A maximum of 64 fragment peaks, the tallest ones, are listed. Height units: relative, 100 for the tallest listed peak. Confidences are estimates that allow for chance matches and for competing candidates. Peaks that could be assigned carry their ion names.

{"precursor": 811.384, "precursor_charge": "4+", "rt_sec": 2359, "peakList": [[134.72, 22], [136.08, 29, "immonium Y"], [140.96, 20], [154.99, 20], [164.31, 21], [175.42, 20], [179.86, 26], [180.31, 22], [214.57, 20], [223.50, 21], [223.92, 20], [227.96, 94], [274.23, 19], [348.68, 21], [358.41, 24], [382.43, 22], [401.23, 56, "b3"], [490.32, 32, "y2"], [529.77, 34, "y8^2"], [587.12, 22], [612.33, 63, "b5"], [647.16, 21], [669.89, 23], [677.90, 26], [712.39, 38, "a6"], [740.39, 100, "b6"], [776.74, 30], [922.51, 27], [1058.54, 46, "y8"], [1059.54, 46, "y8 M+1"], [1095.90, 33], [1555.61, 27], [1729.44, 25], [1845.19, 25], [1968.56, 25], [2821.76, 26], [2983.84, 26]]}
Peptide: (tmt)-GGGPNQPNQNANQEQSNGYPGNQGDNK(tmt)
Reliability: 60%
Runners-up: none
Precursor neutral mass: 3241.507 Da

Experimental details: Species: Drosophila melanogaster. Recorded for this sample: material: embryos; time: 18-24 h after egg laying; extract: anti-HA immunoprecipitation; mixed conditions: BRWD3-HA IP and Oregon-R control IP, 3 replicates each. Cleavage enzyme: trypsin. Fragmentation: HCD; instrument: Orbitrap Fusion.